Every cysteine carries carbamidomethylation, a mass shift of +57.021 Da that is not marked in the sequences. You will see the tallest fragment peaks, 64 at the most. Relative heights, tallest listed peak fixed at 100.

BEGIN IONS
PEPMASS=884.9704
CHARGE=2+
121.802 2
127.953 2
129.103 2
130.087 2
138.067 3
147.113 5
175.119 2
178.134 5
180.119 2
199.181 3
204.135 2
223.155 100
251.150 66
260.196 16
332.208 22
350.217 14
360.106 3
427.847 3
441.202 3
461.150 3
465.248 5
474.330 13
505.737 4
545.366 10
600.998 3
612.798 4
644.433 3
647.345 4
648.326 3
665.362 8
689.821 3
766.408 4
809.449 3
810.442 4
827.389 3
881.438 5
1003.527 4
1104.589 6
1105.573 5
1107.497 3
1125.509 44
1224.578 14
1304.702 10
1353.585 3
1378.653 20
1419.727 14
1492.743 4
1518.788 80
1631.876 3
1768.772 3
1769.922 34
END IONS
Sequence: HIVDSLTDEDVATIIK [near certain]
PTMs: none; Formula: C77H129N19O28; Theoretical neutral mass: 1767.9254 Da; Precursor error: +0.5 ppm; Share of listed intensity explained: 84%; Neutral mass: 1767.926 Da
Matched peaks: 147.113 -> y1+; 260.196 -> y2+; 474.330 -> y4+; 545.366 -> y5+; 644.433 -> y6+; 1003.527 -> y9+; 1104.589 -> y10+; 1304.702 -> y12+; 1419.727 -> y13+; 1518.788 -> y14+; 1631.876 -> y15+; 251.150 -> b2+; 350.217 -> b3+; 465.248 -> b4+; 665.362 -> b6+; 766.408 -> b7+; 881.438 -> b8+; 505.737 -> b9++; 1125.509 -> b10+; 1224.578 -> b11+; 612.798 -> b11++; 129.103 -> y1-H2O+; 130.087 -> y1-NH3+; 332.208 -> b3-H2O+; 647.345 -> b6-H2O+; 1107.497 -> b10-H2O+; 1378.653 -> b13-H2O+; 689.821 -> b13-H2O++; 223.155 -> a2+; 360.106 -> int(DED); 461.150 -> int(TDED)

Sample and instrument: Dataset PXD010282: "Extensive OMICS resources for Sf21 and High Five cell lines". The study's record names Spodoptera frugiperda and Trichoplusia ni. Recorded for this sample: strain: High Five; material: cells; extract: tryptic peptides, high pH reversed-phase prefractionated; method: MaxQuant Andromeda peak list, HCD FTMS. Enzymatic digestion was performed using trypsin. The peak lists were processed by MaxQuant, which moves fragments of known charge to their 1+ m/z.